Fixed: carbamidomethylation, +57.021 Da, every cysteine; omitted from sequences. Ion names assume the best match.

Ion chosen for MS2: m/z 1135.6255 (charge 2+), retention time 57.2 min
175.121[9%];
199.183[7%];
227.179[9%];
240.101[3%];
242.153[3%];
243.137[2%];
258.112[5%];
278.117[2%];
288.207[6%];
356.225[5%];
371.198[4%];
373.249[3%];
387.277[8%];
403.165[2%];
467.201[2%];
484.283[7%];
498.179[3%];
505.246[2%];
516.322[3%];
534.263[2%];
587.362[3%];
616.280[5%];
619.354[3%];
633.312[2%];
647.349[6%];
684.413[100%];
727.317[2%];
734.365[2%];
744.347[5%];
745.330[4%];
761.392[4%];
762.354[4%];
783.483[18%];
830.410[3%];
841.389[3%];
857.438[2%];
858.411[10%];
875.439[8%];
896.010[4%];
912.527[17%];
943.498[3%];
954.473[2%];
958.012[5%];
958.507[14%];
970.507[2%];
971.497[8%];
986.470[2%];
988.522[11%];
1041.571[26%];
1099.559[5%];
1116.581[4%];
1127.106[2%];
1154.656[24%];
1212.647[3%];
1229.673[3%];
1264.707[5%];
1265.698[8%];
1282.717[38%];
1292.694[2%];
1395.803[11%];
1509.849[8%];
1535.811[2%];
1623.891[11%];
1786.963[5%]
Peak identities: 175.121: y1 | 288.207: y2 | 387.277: y3 | 516.322: y4 | 587.362: y5 | 684.413: y6 | 783.483: y7 | 912.527: y8 | 1041.571: y9 | 1154.656: y10 | 1282.717: y11 | 1395.803: y12 | 1509.849: y13 | 1623.891: y14 | 1786.963: y15 | 958.012: y16^2 | 227.179: b2 | 356.225: b3 | 484.283: b4 | 647.349: b5 | 761.392: b6 | 875.439: b7 | 988.522: b8 | 1116.581: b9 | 1229.673: b10 | 1264.707: y11-18 | 1265.698: y11-17 | 858.411: b7-17 | 970.507: b8-18 | 971.497: b8-17 | 1099.559: b9-17 | 1212.647: b10-17 | 199.183: a2 | 619.354: a5 | 1127.106: p-17^2 | 240.101: internal EQ-18 | 242.153: internal IQ | 243.137: internal LE | 258.112: internal EQ | 278.117: internal YN | 371.198: internal LEQ | 505.246: internal YNNI | 534.263: internal LEQY
Leading candidate: LLEQYNNIQLEEVPAEVIR (secure)
Modifications: none
Chemical formula: C101H164N26O33
Monoisotopic mass: 2269.1954 Da
Bond coverage: 17 of 18
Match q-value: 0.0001
Protein: Class I SAM-dependent methyltransferase (BTBSAS_10280, A0A1D2LXR1)
Location: 58-76

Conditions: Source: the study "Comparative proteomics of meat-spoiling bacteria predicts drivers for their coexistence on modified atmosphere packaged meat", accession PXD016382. The sample: material: bacterial cells; medium: meat simulation medium; time: exponential growth phase. The digestion used trypsin. Instrument: Q Exactive HF-X (fragmentation by HCD).